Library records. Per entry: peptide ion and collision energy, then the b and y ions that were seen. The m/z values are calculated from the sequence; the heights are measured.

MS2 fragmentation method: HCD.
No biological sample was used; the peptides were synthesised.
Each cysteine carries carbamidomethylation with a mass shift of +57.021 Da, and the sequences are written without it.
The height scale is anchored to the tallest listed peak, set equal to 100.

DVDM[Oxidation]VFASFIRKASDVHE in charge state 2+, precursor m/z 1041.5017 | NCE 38
148.060 5 y1
215.103 36 b2
285.119 100 y2
330.130 82 b3
384.188 24 y3
477.165 35 b4
499.215 3 y4
576.233 5 b5
586.247 7 y5
657.284 3 y6
680.354 8 y12++
785.379 5 y7
803.423 4 y14++
941.480 8 y8
1054.564 8 y9
1201.632 8 y10
1288.664 21 y11
1359.702 26 y12
1506.770 30 y13
1605.838 6 y14
1698.816 4 b15

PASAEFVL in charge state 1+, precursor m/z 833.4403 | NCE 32
169.097 27 b2
231.170 2 y2
256.129 55 b3
327.166 39 b4
456.209 100 b5
603.277 88 b6
702.346 22 b7

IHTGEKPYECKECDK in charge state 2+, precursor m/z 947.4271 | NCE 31
251.150 100 b2
262.140 7 y2
352.198 28 b3
422.170 25 y3
538.262 29 b5
551.213 24 y4
666.357 26 b6
679.308 14 y5
736.846 7 b12++
771.832 5 y12++
816.861 10 b13++
822.356 60 y13++
839.339 21 y6
874.374 42 b14++
890.885 52 y14++
926.473 4 b8
968.381 9 y7
1055.516 11 b9
1131.445 5 y8
1228.497 92 y9
1343.641 10 b11
1356.592 20 y10
1472.684 5 b12
1485.635 5 y11
1542.656 21 y12
1643.704 44 y13

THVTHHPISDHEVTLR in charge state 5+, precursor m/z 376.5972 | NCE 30
175.119 100 y1
238.454 3 b6+++
239.114 44 b2
288.203 39 y2
309.184 12 y5++
338.182 27 b3
357.178 19 b6++
377.714 34 y6++
389.251 71 y3
389.544 20 y10+++
421.539 12 b11+++
435.227 12 y7++
439.230 10 b4
462.246 5 b8++
464.553 10 b12+++
478.743 51 y8++
488.319 44 y4
531.259 7 b14+++
535.285 17 y9++
563.275 25 b10++
576.289 24 b5
583.812 14 y10++
617.362 31 y5
631.805 5 b11++
652.341 5 y11++
713.348 8 b6
754.421 3 y6
956.480 5 y8

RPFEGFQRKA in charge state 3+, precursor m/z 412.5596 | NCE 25
218.150 3 y2
251.658 4 y4++
254.161 31 b2
265.640 7 b4++
294.150 9 b5++
325.193 21 y5++
353.703 77 y6++
367.685 4 b6++
374.251 18 y3
401.230 62 b3
418.225 4 y7++
491.759 6 y8++
502.310 79 y4
509.764 13 b8++
530.272 61 b4
540.285 21 y9++
573.812 35 b9++
587.294 100 b5
649.378 24 y5
706.399 45 y6
734.362 16 b6
835.442 6 y7
982.510 4 y8
1079.563 2 y9

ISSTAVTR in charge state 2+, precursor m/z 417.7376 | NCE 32
175.119 11 y1
201.123 18 b2
276.167 5 y2
375.235 12 y3
446.272 21 y4
547.320 17 y5
634.352 73 y6
721.384 100 y7